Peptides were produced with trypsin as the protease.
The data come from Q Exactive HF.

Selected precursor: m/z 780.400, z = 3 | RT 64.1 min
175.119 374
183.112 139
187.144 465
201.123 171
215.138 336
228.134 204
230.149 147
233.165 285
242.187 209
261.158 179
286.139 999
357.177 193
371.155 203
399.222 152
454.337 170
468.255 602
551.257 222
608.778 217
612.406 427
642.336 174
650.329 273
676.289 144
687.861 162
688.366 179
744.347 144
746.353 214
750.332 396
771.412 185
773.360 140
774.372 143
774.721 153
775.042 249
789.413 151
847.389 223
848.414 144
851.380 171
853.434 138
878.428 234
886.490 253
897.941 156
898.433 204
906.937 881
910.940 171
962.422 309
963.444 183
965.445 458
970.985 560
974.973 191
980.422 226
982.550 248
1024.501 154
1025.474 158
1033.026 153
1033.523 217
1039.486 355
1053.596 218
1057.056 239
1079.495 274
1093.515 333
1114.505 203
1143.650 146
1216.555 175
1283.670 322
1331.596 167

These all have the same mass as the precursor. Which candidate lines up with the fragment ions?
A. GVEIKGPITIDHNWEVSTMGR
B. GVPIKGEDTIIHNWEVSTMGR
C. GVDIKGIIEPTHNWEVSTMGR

A. Counting the matched b and y ions gives 14 for A, 8 for B and 8 for C.

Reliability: 99%
Fragment assignments: {"286.14": "b3", "906.94": "y16++", "970.99": "y17++", "965.45": "y8", "175.12": "y1", "1079.50": "y9", "650.33": "y6", "878.43": "y15++", "551.26": "y5", "608.78": "y10++", "898.43": "y16-NH3++", "1216.56": "y10", "1331.60": "y11", "897.94": "y16-H2O++", "774.72": "parent-NH3+++", "399.22": "b4", "773.36": "y13++"}